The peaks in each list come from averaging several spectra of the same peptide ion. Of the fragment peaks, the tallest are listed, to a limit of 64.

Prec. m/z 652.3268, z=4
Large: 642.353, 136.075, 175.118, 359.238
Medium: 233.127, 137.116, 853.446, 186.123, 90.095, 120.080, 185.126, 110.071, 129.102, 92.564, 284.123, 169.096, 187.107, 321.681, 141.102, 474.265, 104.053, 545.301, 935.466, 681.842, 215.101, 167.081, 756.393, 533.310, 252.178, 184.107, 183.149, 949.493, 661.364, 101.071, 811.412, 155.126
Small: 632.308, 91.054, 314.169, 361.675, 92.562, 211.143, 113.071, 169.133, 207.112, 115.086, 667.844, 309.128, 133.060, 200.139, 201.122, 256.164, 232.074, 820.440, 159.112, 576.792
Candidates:
1) YAKLQKNEC(+57.02)QVMPYPNPADIAR, probability 90%
Modified residues: carbamidomethylation on C9
Molecular formula: C114H180N32O34S2
Explained intensity: 50%
Cleavages seen: 9 of 21
From protein: Dipeptide-binding protein (dppA, P23847)
Location: 254-275
Organism: Escherichia coli
Fragment ions:
mz,ion
642.35,y6
136.08,Imm-Y
175.12,y1
359.24,y3
853.45,y8
185.13,internal IA
284.12,internal PAD
169.10,internal PA
321.68,y6^2
141.10,internal PA-28
474.27,y4
104.05,Imm-M
545.30,y5
681.84,b11^2
756.39,y7
101.07,Imm-Q
632.31,b10^2
207.11,a2
200.14,internal AK

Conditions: The sample is from Escherichia coli. Fragmentation mode: HCD.